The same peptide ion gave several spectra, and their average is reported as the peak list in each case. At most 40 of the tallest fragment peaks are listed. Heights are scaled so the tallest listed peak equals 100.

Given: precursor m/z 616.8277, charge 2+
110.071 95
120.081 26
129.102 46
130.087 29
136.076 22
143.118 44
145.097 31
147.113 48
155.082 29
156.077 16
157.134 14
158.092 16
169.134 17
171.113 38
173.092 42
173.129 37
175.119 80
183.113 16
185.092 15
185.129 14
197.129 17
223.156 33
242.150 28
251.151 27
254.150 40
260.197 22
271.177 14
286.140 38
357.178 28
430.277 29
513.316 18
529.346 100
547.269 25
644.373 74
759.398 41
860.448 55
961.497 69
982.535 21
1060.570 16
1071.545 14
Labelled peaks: internal-VA-CO 143.118, a2 145.097, b2-H2O 155.082, internal-AL-CO 157.134, y1-NH3 158.092, internal-VA 171.113, b2 173.092, y1 175.119, internal-AL 185.129, internal-VAA 242.150, b3-H2O 254.150, y2-NH3 271.177, internal-N(+0.98)VA 286.140, internal-N(+0.98)VAA 357.178, y4 430.277, y5 529.346, y6 644.373, y7 759.398, y8 860.448, y9 961.497, y10 1060.570
Sequences that fit: {"ATVTTDN(+0.98)VAALR": "confident"}
Modifications: deamidation on N7; Elemental formula: C51H89N15O20; Calculated monoisotopic mass: 1231.6408 Da; Matched intensity: 61%; Backbone bonds with an ion: 8 of 11; Order taken from the database: A1-T2, A9-L11

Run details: The biological source of the sample is Escherichia coli. Note that fragmentation was by HCD.